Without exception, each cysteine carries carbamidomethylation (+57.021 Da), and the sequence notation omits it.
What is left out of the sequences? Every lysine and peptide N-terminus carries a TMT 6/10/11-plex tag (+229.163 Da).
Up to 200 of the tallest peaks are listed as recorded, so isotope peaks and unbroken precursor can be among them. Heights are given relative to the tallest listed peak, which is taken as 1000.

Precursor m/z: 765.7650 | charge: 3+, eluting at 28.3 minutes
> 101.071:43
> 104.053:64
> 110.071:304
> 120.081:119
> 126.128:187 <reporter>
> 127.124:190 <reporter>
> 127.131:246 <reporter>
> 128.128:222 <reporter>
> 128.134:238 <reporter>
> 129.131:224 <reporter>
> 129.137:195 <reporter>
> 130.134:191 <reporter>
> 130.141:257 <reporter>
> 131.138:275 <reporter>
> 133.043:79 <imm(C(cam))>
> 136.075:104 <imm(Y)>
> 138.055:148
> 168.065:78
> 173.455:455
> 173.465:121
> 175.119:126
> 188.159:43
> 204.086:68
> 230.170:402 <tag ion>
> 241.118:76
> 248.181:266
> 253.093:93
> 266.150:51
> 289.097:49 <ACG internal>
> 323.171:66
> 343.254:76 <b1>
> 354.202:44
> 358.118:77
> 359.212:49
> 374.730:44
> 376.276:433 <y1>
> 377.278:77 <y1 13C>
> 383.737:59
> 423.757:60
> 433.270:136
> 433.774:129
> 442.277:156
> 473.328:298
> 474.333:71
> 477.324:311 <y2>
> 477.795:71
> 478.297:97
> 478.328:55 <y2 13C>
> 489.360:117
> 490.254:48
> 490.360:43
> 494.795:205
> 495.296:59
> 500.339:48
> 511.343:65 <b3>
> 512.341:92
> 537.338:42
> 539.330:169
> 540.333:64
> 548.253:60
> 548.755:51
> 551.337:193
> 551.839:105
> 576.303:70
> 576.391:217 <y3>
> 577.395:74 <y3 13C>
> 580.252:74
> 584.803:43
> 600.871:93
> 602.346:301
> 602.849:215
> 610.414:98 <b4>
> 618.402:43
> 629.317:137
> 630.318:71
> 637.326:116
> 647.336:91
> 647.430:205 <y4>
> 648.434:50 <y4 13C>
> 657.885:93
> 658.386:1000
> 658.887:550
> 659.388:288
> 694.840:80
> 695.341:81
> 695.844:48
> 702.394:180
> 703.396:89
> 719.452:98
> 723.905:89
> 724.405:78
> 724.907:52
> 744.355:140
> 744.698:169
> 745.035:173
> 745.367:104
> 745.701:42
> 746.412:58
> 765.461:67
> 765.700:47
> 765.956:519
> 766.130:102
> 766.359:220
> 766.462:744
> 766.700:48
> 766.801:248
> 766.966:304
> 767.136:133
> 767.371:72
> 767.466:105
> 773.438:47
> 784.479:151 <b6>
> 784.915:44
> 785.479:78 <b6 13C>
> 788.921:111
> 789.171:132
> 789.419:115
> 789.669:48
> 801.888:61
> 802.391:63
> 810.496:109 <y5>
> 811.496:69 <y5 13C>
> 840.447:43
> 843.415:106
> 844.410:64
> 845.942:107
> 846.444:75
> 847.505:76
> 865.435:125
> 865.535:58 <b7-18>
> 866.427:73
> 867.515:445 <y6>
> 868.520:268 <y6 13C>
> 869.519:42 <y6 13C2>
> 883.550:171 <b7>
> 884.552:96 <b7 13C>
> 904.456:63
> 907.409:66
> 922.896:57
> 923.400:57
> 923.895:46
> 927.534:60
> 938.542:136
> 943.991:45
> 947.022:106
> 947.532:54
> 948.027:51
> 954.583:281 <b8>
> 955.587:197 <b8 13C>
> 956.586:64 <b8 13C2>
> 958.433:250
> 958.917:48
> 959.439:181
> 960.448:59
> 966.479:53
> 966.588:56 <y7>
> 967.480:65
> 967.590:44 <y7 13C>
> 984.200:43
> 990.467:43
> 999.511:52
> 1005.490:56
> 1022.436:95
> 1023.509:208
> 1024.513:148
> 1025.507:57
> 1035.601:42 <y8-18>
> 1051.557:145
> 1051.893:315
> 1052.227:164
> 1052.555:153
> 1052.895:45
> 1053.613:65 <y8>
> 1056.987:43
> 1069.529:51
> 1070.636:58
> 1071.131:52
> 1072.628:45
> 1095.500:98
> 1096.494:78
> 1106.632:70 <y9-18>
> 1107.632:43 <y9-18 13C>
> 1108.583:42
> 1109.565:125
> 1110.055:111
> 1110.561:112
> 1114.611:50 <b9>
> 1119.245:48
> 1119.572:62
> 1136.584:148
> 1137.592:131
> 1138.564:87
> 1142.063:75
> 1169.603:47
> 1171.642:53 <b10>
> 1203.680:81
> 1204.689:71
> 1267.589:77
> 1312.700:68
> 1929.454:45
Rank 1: LPAVSSVACGASVGYAVTK
Conf.: high
Mods: only the fixed ones
Elemental formula: C96[13C]8H173N23[15N]2O30S
Theoretical neutral mass: 2294.2710 Da
Matched intensity: 28%
Bonds covered: 16 of 18
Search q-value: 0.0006
Protein: Regulator of chromosome condensation (RCC1, P18754)
Species: Homo sapiens
Order taken from the database: P2-A3

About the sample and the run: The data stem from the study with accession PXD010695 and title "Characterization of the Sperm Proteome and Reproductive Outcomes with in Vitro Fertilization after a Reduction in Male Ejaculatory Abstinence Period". Biological source: Homo sapiens. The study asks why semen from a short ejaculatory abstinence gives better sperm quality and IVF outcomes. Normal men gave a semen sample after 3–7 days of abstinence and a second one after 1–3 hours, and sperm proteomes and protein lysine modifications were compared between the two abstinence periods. Digestion enzyme: trypsin. Instrument = Orbitrap Fusion; fragmentation = HCD.